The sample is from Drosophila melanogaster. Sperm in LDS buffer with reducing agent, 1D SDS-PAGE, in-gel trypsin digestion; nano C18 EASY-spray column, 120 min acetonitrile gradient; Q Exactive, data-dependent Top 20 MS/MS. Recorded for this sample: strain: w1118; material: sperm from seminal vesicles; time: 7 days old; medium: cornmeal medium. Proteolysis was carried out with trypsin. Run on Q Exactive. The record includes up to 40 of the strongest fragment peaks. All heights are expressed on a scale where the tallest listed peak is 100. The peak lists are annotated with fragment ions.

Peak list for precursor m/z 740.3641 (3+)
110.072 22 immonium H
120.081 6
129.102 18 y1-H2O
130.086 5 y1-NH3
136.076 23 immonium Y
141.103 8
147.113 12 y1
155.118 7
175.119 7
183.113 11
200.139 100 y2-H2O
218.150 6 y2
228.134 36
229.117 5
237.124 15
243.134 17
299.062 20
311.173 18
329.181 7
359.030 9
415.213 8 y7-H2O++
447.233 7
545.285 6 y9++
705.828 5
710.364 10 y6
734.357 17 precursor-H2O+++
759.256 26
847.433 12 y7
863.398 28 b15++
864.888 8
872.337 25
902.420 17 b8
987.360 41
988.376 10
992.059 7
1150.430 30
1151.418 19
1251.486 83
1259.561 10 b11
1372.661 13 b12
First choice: ATTDREVELDELHTDIYAK - 0.90
PTMs: none
Chemical formula: C95H151N25O36
Theoretical neutral mass: 2218.0754 Da
Error: -2.2 ppm
Matched intensity: 42%
Backbone bonds with an ion: 8 of 18
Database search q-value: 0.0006